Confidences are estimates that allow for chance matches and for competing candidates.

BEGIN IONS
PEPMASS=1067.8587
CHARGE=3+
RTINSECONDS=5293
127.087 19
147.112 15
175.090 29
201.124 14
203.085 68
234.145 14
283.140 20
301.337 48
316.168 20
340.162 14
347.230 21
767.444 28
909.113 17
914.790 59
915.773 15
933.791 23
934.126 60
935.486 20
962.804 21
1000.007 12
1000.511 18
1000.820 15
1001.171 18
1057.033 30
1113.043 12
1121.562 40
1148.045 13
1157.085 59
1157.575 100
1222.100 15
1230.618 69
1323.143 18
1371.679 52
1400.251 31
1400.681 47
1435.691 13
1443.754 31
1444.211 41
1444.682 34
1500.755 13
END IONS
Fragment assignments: y1 = 147.112; y2 = 234.145; y3 = 347.230; y7 = 767.444; y16^2+ = 935.486; y17^2+ = 1000.007; y18^2+ = 1057.033; y19^2+ = 1121.562; y20^2+ = 1157.085; y21^2+ = 1230.618; y23^2+ = 1323.143; y24^2+ = 1371.679; y26^3+ = 962.804; b2 = 203.085; b3 = 316.168; y19-17^2+ = 1113.043; y21-17^2+ = 1222.100; a2 = 175.090; internal-LS = 201.124; internal-PGQ = 283.140; internal-GPGQ = 340.162; y17^2+ M+1 = 1000.511
Possible sequences:
1. AMLSGPGQFAENETNEVNFREIPSHVLSK	99%
Elemental formula: C139H217N39O46S
Calculated monoisotopic mass: 3200.5561 Da
Error: -0.6 ppm
Matched intensity: 50%
Backbone bonds with an ion: 14 of 28
From protein: Elongin-C (Eloc, P83940)
Neutral mass: 3200.554 Da
Residues the ladder does not order: A1-M2, S4-G5, G7-Q8, T14-I22, P23-V26

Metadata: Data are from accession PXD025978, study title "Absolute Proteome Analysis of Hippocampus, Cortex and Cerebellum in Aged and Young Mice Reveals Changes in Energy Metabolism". Organism of origin: Mus musculus. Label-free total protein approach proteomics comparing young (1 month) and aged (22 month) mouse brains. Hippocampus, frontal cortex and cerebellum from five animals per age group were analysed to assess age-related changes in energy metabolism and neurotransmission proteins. The sample: strain: C57BL/10J; extract: SDS lysate, MED FASP LysC and trypsin digest. Proteolytic enzyme: trypsin. Tandem mass spectra were obtained on Q Exactive HF by means of HCD fragmentation.